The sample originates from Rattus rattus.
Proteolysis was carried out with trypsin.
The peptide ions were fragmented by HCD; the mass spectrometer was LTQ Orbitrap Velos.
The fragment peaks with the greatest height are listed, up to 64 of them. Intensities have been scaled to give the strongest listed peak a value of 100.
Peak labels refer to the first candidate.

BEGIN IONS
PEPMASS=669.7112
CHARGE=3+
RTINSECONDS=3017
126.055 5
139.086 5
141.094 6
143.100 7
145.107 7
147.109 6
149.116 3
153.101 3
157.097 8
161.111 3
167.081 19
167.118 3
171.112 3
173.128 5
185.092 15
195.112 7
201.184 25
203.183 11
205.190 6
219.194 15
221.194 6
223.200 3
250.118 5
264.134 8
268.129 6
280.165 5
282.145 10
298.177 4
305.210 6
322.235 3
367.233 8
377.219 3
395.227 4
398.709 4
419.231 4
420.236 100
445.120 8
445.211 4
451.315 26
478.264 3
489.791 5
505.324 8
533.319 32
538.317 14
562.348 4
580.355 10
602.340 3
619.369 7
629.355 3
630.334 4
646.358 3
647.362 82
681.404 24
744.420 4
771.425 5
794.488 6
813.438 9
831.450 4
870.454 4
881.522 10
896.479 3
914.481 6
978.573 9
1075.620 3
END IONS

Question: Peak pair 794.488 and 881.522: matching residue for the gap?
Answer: The observed gap, 87.034, agrees with the residue mass of serine (S), 87.032.

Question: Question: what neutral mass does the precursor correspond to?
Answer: Computed: 2006.112 Da. Method: (m/z − 1.00728) × 3.

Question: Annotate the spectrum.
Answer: 451.315 = y1; 580.355 = y2; 681.404 = y3; 794.488 = y4; 881.522 = y5; 978.573 = y6; 489.791 = y6++; 1075.620 = y7; 538.317 = y7++; 420.236 = b1; 533.319 = b2; 647.362 = b3; 744.420 = b4; 831.450 = b5; 562.348 = y2-H2O; 629.355 = b3-H2O; 630.334 = b3-NH3; 813.438 = b5-H2O; 914.481 = b6-H2O; 505.324 = a2; 619.369 = a3; 157.097 = internal-PS-CO; 167.081 = internal-PS-H2O; 167.118 = internal-PP-CO; 185.092 = internal-PS; 195.112 = internal-PP; 264.134 = internal-PPS-H2O; 280.165 = internal-PSI-H2O; 282.145 = internal-PPS; 298.177 = internal-PSI; 395.227 = internal-PPSI; 305.210 = tag ion

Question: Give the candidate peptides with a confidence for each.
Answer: (itraq8)-DINPSTPPSITEK(itraq8)
Confidence in the match: 0.99

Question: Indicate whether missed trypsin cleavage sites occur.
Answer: No missed sites.

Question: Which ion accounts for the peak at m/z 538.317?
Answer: The signal at m/z 538.317 corresponds to y7++, namely the last 7 residues (PPSITEK), charge 2+.